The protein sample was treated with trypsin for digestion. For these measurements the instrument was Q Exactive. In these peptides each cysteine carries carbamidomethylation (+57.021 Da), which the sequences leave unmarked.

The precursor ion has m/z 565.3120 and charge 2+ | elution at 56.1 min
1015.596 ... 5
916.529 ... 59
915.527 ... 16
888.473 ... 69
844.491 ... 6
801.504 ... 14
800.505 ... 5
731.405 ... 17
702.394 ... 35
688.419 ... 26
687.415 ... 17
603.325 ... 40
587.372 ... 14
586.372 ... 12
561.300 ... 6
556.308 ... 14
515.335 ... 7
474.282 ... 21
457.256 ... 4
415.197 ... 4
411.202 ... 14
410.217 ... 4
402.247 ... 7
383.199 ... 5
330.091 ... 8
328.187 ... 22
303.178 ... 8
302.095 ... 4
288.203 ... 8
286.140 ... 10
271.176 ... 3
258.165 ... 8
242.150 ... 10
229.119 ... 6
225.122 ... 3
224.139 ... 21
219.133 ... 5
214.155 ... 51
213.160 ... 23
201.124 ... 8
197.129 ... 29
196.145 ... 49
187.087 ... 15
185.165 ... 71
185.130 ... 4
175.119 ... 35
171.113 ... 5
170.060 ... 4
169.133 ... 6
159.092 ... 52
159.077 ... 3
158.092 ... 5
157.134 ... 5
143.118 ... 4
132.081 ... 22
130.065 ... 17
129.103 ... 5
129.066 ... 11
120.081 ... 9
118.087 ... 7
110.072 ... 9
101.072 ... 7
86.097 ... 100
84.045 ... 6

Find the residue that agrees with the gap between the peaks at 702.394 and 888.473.
The difference is 186.079, which corresponds to tryptophan (W), residue mass 186.079.

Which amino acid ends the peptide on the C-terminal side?
The residue is arginine (R).

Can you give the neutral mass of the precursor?
The neutral mass is 1128.609 Da, from (m/z − 1.00728) × 2.

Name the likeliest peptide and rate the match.
QIWVEWLR [99%]

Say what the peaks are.
ion	m/z
imm(E-H2O)	84.05
imm(L/I)	86.10
a1	101.07
y1-NH3	158.09
imm(W)	159.09
y1	175.12
int. VE-CO	201.12
a2	214.16
b2-H2O	224.14
b2-NH3	225.12
int. VE	229.12
b2	242.15
y2-NH3	271.18
y2	288.20
b3-H2O	410.22
b3-NH3	411.20
int. WVE	415.20
y3-NH3	457.26
y3	474.28
prec-H2O^2	556.31
y4	603.33
y5	702.39
y6	888.47
Likely interfering peptide: LVDLTALVGAR [z=2] - b2 213.16, y3 303.18, b3 328.19, y4 402.25, y7 687.42, y9 915.53